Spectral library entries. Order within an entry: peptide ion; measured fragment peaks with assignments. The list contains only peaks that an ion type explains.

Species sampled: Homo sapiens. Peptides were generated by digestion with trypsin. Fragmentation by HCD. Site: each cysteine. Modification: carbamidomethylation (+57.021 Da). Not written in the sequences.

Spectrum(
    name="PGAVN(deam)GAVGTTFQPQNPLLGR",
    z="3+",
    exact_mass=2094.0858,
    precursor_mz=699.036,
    mz=[120.0806, 175.1186, 226.1171, 232.1395, 276.1325, 340.1595, 345.2221, 440.2139, 447.7590, 555.3604, 667.3381, 669.4078, 807.3915, 894.5135, 908.4401, 926.4605, 1183.5831],
    intensity=[36.4, 6.4, 15.9, 5.4, 4.5, 10.8, 3.4, 4.2, 22.7, 24.2, 12.0, 20.4, 5.1, 100.0, 17.0, 10.5, 4.1],
    annotation=["imm F", "y1", "b3", "y2", "FQ internal", "PQN internal", "y3", "b5", "y8 2+", "y5", "b8", "y6", "b10-H2O", "y8", "b11-H2O", "b11", "b13-H2O"]
)
Posterior probability: 0.99